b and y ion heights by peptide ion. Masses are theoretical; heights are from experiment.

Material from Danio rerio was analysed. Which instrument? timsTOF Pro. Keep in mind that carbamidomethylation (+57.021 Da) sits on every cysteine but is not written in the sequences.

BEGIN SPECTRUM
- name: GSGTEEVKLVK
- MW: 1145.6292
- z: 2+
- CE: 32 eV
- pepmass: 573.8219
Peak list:
246.181(39%) <y2>
303.130(19%) <b4>
359.265(51%) <y3>
432.173(12%) <b5>
487.360(100%) <y4>
561.215(18%) <b6>
586.429(56%) <y5>
660.284(29%) <b7>
715.471(84%) <y6>
788.378(15%) <b8>
844.514(4%) <y7>
901.463(28%) <b9>
945.562(20%) <y8>
1000.531(21%) <b10>
1002.583(19%) <y9>
END SPECTRUM

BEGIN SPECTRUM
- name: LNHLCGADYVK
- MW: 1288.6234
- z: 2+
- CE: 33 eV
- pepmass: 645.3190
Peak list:
228.134(34%) <b2>
246.181(17%) <y2>
365.193(86%) <b3>
409.245(93%) <y3>
478.277(54%) <b4>
524.271(56%) <y4>
595.309(36%) <y5>
638.308(98%) <b5>
652.330(80%) <y6>
812.361(100%) <y7>
881.393(56%) <b8>
925.445(51%) <y8>
1044.457(46%) <b9>
1062.504(22%) <y9>
END SPECTRUM

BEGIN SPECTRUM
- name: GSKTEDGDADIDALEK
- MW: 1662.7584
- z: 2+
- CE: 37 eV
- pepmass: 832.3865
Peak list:
273.156(26%) <b3>
276.155(48%) <y2>
374.203(48%) <b4>
389.239(100%) <y3>
460.277(75%) <y4>
503.246(63%) <b5>
575.304(99%) <y5>
618.273(74%) <b6>
675.294(24%) <b7>
688.388(42%) <y6>
790.321(12%) <b8>
803.415(35%) <y7>
861.358(54%) <b9>
874.452(33%) <y8>
976.385(44%) <b10>
1046.500(67%) <y10>
1161.527(25%) <y11>
1204.496(54%) <b12>
1275.534(27%) <b13>
1290.570(23%) <y12>
1388.618(14%) <b14>
1391.617(15%) <y13>
END SPECTRUM

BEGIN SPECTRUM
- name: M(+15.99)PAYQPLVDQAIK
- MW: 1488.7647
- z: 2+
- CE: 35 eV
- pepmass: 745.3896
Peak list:
245.095(25%) <b2>
260.197(14%) <y2>
316.133(24%) <b3>
459.293(22%) <y4>
479.196(26%) <b4>
574.320(42%) <y5>
607.254(26%) <b5>
673.388(73%) <y6>
786.472(29%) <y7>
817.391(18%) <b7>
883.525(100%) <y8>
1011.583(44%) <y9>
1174.647(40%) <y10>
1245.684(19%) <y11>
END SPECTRUM

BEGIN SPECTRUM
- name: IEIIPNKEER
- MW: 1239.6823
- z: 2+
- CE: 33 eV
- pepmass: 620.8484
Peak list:
243.134(55%) <b2>
304.162(13%) <y2>
356.218(100%) <b3>
433.204(8%) <y3>
469.302(18%) <b4>
561.299(3%) <y4>
566.355(4%) <b5>
675.342(7%) <y5>
772.395(70%) <y6>
885.479(13%) <y7>
937.535(2%) <b8>
998.563(14%) <y8>
1127.605(10%) <y9>
END SPECTRUM